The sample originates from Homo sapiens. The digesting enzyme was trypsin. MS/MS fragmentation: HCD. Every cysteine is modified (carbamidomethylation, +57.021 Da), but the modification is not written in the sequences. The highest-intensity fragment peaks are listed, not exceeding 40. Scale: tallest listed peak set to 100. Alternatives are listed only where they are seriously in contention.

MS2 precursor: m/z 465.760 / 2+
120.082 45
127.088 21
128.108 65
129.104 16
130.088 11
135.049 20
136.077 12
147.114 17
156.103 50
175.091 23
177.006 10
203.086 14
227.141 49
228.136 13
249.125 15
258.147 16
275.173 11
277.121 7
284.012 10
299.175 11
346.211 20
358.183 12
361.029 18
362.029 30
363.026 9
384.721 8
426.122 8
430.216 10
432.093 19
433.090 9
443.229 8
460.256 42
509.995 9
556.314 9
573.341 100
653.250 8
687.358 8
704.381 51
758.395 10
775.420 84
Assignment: [+42.0106]-LAMLNAQK, confident, 99%
Modifications: acetylation on the N-terminus | Chemical formula: C40H71N11O12S | Calculated monoisotopic mass: 929.5004 Da | Share of listed intensity explained: 72% | Source protein: Spermatogenesis-associated protein 13 (SPATA13, Q96N96) | Location: 580-587 | Observed mass: 929.505 Da
Interpreted peaks: {"y1 +K": 147.11, "y2 +Q": 275.17, "y3 +A": 346.21, "y4 +N": 460.26, "y5 +L": 573.34, "y6 +M": 704.38, "y7 +A": 775.42, "b1 +[+42.0106]-L": 156.10, "b2 +A": 227.14, "b3 +M": 358.18, "y1-H2O": 129.10, "y1-NH3": 130.09, "y2-NH3": 258.15, "y4-NH3": 443.23, "y5-NH3": 556.31, "y6-NH3": 687.36, "y7-NH3": 758.40, "a1": 128.11, "internal AM-CO": 175.09, "internal AM": 203.09, "internal LN": 228.14, "internal LNA": 299.18, "internal AMLN": 430.22}